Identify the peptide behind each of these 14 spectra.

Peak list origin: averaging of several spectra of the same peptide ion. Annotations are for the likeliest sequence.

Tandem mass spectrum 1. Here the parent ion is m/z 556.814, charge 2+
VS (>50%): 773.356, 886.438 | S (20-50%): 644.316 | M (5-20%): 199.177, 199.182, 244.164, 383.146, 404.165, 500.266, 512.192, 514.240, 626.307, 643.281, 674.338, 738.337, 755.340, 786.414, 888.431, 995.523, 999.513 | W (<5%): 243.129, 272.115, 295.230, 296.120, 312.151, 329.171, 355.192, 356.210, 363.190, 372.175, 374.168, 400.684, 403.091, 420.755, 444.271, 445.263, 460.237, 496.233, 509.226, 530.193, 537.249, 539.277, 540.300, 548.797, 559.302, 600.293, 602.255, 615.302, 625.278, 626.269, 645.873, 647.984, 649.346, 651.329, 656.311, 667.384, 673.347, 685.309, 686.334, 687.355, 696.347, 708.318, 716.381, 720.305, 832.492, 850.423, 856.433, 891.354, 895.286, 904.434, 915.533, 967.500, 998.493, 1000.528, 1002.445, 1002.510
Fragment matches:
199.177: a2
243.129: internal IE
244.164: y2
355.192: y3-H2O
356.210: internal LIE
460.237: y4
500.266: y9++
539.277: y5-H2O
626.307: y6-H2O
644.316: y6
755.340: y7-H2O
773.356: y7
886.438: y8
999.513: y9
1000.528: y9 isotope
Candidate: LLIESPSEPK
Match confidence: 0.99
PTMs: none
Order taken from the database: S5-P6, S7-E8, P9-K10

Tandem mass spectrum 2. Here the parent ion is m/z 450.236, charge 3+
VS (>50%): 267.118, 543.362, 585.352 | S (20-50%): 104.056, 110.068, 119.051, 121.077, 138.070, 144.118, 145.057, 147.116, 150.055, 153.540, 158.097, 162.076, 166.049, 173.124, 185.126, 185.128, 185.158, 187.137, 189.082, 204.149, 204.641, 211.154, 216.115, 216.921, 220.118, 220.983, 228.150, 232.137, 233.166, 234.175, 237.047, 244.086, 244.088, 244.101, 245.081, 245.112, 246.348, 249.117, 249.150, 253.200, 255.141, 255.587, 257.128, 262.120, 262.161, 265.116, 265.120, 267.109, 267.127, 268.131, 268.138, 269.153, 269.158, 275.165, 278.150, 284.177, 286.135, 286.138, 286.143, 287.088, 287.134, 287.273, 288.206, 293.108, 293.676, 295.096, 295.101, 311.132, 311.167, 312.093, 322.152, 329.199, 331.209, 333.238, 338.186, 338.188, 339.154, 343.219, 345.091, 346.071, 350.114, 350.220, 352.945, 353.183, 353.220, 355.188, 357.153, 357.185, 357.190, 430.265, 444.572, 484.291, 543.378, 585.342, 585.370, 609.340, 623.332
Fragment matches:
104.056: a1
147.116: y1
267.118: a2
284.177: y2
444.572: p-NH3+++
484.291: y4
585.342: y5
609.340: y11++
Candidate: MYEGGIITSLHK
Match confidence: 0.99
PTMs: none
Order taken from the database: Y2-I7, S9-L10

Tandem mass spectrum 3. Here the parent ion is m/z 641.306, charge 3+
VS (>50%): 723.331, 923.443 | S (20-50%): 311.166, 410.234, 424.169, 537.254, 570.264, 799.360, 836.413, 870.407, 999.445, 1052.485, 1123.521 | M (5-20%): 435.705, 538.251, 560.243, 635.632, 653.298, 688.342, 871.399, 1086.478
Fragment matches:
311.166: b4
410.234: b5
424.169: y3
537.254: y4
538.251: y4 isotope
570.264: b6
653.298: b7-H2O
723.331: y5
799.360: b8
836.413: y6
870.407: b9
871.399: b9 isotope
923.443: y7
999.445: b10
1052.485: y8
1086.478: b11
1123.521: y9
Candidate: PGGVVC[Carbamidomethyl]TQAESIWLHMH
Match confidence: 0.99
PTMs: carbamidomethylation on C6
Order taken from the database: P1-V4, T7-Q8, H15-H17

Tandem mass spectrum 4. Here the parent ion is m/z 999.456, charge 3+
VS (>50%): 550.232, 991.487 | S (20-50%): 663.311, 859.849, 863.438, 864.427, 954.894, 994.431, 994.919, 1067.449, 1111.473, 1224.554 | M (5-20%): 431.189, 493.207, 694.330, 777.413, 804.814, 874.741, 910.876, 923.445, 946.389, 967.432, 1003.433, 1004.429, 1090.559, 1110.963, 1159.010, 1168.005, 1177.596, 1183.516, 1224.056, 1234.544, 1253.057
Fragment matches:
431.189: b4
493.207: y4
550.232: y5
663.311: y6
859.849: b15++
863.438: y8
991.487: y9
994.431: b18-H2O++
994.919: b18-H2O++ isotope
1003.433: b18++
1067.449: b19++
1090.559: y10
1110.963: b20++
1159.010: b21-NH3++
1177.596: y11
1183.516: y21++
1224.056: b22++
1224.554: y22-NH3++
Candidate: PAFDTVATEHC[Carbamidomethyl]SC[Carbamidomethyl]EITSVQSLIGC[Carbamidomethyl]TGR
Match confidence: 0.90
PTMs: carbamidomethylation on C11, carbamidomethylation on C13 and carbamidomethylation on C24
Order taken from the database: P1-D4, T5-V6, A7-I15, C24-R27

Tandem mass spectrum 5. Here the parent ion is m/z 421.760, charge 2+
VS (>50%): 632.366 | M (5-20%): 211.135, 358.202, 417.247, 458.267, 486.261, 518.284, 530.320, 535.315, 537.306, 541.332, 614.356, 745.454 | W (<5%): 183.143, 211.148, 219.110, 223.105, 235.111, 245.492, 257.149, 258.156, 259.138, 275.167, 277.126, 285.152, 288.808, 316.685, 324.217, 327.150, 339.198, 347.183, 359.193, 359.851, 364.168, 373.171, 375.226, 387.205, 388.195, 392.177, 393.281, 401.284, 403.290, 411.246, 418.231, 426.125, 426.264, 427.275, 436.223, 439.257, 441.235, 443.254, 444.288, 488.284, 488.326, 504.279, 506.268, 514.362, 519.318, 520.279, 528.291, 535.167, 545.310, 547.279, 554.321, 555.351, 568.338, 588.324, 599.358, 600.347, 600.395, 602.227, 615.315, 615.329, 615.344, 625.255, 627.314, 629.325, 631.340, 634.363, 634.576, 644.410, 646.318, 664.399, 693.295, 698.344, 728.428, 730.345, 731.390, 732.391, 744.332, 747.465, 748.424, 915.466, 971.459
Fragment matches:
183.143: a2
211.135: b2
275.167: y2
316.685: y5++
324.217: internal LPL
358.202: internal PLF
486.261: internal PLFQ
518.284: y4-NH3
535.315: y4
568.338: b5
615.344: y5-NH3
632.366: y5
728.428: y6-NH3
745.454: y6
Candidate: PLPLFQK
Match confidence: 0.95
PTMs: none
Order taken from the database: L4-F5, Q6-K7

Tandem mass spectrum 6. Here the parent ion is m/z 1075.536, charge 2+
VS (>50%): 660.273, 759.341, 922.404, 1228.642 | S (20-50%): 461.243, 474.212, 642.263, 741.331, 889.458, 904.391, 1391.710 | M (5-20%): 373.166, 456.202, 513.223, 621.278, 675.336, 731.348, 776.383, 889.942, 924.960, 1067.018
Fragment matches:
373.166: b4
456.202: b5-H2O
461.243: y4
474.212: b5
513.223: b6-H2O
642.263: b7-H2O
660.273: b7
675.336: y6
731.348: a8
741.331: b8-H2O
759.341: b8
776.383: y7
889.458: y8
904.391: b9-H2O
922.404: b9
924.960: y17++
1067.018: p-NH3++
1228.642: y11
1391.710: y12
Candidate: N[Deamidated]SVATGEVYPLELTDVGAWK
Match confidence: 0.99
PTMs: deamidation on N1
Order taken from the database: N1-V3, G6-E7, P10-E12, D15-V16, G17-K20

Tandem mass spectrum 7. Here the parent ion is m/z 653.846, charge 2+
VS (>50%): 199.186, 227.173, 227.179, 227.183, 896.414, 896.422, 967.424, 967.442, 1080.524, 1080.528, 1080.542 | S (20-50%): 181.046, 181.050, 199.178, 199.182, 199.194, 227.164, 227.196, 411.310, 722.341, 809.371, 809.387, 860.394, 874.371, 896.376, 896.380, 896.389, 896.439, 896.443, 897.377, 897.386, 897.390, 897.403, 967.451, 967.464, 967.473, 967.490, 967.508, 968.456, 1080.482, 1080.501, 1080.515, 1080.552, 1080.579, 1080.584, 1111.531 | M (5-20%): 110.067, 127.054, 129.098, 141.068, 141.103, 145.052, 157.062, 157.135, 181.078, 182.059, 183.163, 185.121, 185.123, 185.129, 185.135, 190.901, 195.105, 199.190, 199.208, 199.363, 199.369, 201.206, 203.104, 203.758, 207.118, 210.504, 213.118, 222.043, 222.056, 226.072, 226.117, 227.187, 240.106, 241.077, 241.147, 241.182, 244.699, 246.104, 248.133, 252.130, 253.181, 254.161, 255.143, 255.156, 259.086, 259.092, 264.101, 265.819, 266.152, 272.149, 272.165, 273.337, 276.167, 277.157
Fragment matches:
199.182: a2
227.173: b2
411.310: b4
722.341: y7
809.371: y8
896.389: y9
967.424: y10
1080.515: y11
Candidate: LIIASSTESGNSK
Match confidence: 0.90
PTMs: none
Order taken from the database: T7-K13

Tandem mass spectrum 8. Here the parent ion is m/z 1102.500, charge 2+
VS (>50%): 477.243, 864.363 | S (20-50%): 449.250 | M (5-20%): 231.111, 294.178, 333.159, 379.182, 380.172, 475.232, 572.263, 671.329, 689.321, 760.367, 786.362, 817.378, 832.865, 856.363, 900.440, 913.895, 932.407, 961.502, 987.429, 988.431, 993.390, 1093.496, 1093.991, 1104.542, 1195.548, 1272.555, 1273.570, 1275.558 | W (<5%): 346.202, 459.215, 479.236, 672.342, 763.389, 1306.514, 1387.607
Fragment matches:
231.111: b2
294.178: y2
346.202: internal VFV
449.250: a4
459.215: internal FVPD
477.243: b4
572.263: y4
671.329: y5
672.342: y5 isotope
689.321: b6
786.362: y6
817.378: b8
864.363: y15++
913.895: y16++
932.407: b9
987.429: y17++
1093.496: p-H2O++
1093.991: p-H2O++ isotope
1272.555: y10
1273.570: y10 isotope
1387.607: y11
Candidate: MVFVPDGADPM[Oxidation]ELDVYDFK
Match confidence: 0.99
PTMs: oxidation on M11
Order taken from the database: M1-V2, P5-D6, G7-A8, P10-L13, Y16-D17, F18-K19

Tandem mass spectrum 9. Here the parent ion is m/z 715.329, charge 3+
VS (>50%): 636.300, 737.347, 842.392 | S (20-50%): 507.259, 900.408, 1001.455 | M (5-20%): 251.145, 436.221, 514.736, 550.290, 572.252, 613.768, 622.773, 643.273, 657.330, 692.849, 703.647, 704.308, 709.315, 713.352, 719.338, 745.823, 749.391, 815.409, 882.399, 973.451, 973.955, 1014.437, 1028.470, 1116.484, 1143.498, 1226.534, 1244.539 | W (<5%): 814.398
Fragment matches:
251.145: b2
436.221: y3
507.259: y4
514.736: b8++
550.290: b5
572.252: b9++
613.768: b10-H2O++
622.773: b10++
636.300: y5
643.273: y10-NH3++
704.308: b11++
709.315: p-H2O+++
713.352: b6
719.338: y6-H2O
737.347: y6
745.823: b12-H2O++
814.398: a7
842.392: b7
882.399: y7-H2O
900.408: y7
1001.455: y8
1028.470: b8
1116.484: y9
1143.498: b9
1226.534: b10-H2O
1244.539: b10
Candidate: LHLGEYEWDTYTEAFNR
Match confidence: 0.99
PTMs: none
Order taken from the database: L1-H2, L3-E5, F15-R17

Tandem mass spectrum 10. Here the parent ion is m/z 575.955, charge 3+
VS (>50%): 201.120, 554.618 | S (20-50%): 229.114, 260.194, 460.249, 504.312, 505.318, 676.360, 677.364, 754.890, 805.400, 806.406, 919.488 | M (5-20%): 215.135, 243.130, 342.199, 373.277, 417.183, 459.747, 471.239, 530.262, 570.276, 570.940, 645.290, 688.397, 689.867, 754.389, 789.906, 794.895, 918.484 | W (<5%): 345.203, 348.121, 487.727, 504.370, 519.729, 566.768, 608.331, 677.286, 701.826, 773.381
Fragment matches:
260.194: y2
348.121: b3
373.277: y3
460.249: y10+++
519.729: b8++
554.618: p-CH4SO+++
570.276: p-NH3+++
608.331: y9++
677.286: b10++
688.397: y5
689.867: y10++
754.389: y11++
754.890: y11++ isotope
789.906: y12++
Candidate: M[Oxidation]AEYREELWELLK
Match confidence: 0.90
PTMs: oxidation on M1
Order taken from the database: R5-L8, W9-E10, L12-K13

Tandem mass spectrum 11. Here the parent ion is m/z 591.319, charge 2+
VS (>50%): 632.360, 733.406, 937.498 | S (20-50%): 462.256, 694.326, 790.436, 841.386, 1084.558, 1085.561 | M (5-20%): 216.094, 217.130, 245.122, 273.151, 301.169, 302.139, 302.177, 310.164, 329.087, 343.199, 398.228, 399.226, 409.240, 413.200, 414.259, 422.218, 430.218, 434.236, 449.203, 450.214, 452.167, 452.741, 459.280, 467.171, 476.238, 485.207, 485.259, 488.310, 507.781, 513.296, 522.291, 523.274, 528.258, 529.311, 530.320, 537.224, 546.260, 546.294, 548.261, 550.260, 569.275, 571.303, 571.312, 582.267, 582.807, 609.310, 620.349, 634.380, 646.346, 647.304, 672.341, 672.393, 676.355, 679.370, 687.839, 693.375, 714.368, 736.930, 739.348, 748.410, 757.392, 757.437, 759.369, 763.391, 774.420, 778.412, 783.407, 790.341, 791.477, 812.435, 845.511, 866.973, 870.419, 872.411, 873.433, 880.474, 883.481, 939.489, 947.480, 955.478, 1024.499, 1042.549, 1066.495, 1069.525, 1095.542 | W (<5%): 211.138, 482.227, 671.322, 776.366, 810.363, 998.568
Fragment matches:
217.130: a2
245.122: b2
302.139: b3
449.203: b4
462.256: y4
550.260: b5
582.807: p-NH3++
632.360: y6
733.406: y7
880.474: y8
937.498: y9
1084.558: y10
1085.561: y10 isotope
Candidate: PFGFTGLSSLR
Match confidence: 0.99
PTMs: none
Order taken from the database: G6-L7, S8-R11

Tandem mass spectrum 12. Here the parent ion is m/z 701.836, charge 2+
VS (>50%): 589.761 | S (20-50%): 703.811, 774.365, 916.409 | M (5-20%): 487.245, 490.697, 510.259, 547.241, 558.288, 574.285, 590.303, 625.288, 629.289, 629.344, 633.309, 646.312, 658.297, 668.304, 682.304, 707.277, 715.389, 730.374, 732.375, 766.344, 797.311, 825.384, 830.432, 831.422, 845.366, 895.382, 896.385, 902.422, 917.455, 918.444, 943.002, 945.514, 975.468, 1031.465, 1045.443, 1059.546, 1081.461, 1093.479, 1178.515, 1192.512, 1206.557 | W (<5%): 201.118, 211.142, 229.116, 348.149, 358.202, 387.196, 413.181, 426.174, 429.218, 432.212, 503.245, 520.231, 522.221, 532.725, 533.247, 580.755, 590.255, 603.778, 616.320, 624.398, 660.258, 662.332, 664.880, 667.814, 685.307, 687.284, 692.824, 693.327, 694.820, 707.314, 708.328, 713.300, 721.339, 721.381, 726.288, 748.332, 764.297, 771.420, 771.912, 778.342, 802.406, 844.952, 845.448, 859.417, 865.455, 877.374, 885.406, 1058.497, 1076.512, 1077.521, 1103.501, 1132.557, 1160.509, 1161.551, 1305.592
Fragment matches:
211.142: b2
348.149: internal FEA
358.202: b3
487.245: b4
510.259: y4
558.288: b5
625.288: y5
682.304: y6
692.824: p-H2O++
693.327: p-NH3++
721.339: b6
845.366: y7
916.409: y8
1045.443: y9
1081.461: b10
1192.512: y10
1305.592: y11
Candidate: PIFEAYGDTSFR
Match confidence: 0.99
PTMs: none
Order taken from the database: T9-S10, F11-R12

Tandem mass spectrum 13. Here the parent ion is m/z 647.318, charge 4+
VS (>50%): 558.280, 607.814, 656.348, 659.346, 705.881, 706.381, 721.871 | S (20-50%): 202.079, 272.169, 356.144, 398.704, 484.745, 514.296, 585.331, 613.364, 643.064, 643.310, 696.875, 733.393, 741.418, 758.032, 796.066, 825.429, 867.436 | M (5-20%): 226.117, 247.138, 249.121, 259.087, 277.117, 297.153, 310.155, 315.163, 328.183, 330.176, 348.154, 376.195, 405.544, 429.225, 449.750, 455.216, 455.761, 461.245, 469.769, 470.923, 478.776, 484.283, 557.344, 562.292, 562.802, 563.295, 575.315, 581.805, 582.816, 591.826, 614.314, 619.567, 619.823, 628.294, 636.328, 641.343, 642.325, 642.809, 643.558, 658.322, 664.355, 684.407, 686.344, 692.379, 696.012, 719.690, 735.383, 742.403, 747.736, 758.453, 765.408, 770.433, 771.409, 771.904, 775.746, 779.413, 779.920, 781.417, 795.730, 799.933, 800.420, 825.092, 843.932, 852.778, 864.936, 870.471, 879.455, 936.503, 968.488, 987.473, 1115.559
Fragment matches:
202.079: b2
272.169: y2
297.153: b3-H2O
315.163: b3
514.296: y4
613.364: y5
614.314: b6
642.809: p-H2O++++
643.064: p-NH3++++
643.310: p-NH3++++ isotope
643.558: p-NH3++++ 2nd isotope
658.322: y16+++
696.012: y17+++
719.690: y18+++
733.393: y6-NH3
735.383: y12++
758.032: y19+++
795.730: y20+++
796.066: y20+++ isotope
864.936: y14++
Candidate: NSLDAIDEC[Carbamidomethyl]VKDISEFHVLEPR
Match confidence: 0.90
PTMs: carbamidomethylation on C9
Order taken from the database: N1-S2, D7-E8, C9-V10, K11-H17, L19-E20, P21-R22

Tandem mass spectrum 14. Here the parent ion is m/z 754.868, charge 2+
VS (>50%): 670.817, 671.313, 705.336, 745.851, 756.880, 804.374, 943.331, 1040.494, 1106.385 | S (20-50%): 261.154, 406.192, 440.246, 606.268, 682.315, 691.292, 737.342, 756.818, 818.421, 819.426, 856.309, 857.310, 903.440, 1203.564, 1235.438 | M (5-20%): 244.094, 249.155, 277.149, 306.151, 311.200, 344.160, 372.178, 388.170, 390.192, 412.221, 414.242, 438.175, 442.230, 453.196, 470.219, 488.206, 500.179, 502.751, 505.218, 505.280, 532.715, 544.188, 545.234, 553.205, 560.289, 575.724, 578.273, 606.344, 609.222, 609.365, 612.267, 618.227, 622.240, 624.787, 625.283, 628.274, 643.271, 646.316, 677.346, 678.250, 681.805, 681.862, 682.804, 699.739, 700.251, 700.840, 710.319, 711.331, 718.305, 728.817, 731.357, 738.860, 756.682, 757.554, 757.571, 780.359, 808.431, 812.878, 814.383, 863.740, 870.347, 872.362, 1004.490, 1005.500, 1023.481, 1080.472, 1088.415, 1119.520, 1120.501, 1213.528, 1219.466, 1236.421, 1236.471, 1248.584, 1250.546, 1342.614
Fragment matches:
261.154: y2
306.151: b3
344.160: b6-H2O++
372.178: y3-H2O
390.192: y3
438.175: internal HYH
502.751: b8++
505.218: y4
578.273: a5
606.268: b5
624.787: b10++
670.817: y10++
671.313: y10++ isotope
677.346: a6
681.805: b11++
691.292: y5
705.336: b6
745.851: p-H2O++
804.374: y6
818.421: b7
903.440: y7
1004.490: b8
1005.500: b8 isotope
1023.481: y8-NH3
1040.494: y8
1119.520: b9
1203.564: y9
Candidate: PAHYHVLWDENK
Match confidence: 0.99
PTMs: none
Order taken from the database: P1-A2

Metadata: Taxonomy: Zea mays. Fragmented by CID.